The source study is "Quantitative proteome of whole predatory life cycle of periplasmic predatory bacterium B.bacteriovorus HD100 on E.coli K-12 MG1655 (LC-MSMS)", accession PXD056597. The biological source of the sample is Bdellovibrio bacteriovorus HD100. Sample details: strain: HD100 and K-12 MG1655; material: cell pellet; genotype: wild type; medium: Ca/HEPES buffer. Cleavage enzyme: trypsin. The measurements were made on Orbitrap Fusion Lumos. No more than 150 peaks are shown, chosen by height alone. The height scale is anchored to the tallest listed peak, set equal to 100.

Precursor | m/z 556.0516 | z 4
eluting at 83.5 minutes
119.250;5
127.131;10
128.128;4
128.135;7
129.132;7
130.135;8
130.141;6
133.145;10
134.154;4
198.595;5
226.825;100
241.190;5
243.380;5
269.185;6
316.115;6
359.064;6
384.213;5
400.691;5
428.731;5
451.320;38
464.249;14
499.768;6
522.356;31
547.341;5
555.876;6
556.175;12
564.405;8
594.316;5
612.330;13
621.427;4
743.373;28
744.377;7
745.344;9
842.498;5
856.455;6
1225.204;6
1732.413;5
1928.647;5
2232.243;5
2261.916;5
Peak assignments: y1 +K(tmtpro) at 451.320, y2 +A at 522.356, y3 +V at 621.427, b3 +(tmtpro)-YGS at 612.330, b4 +M at 743.373, b5 +I at 856.455, b3-H2O at 594.316, int EDA at 316.115, reporter at 127.131, reporter at 128.128, reporter at 128.135, reporter at 129.132, reporter at 130.135, reporter at 130.141, reporter at 133.145, reporter at 134.154, b4 13C at 744.377
Match: (tmtpro)-YGSMIAAMGVEDAVAK(tmtpro)
Confidence: 70%
Other candidates: (tmtpro)-YGSMLAAMGVEDAVAK(tmtpro) (20%)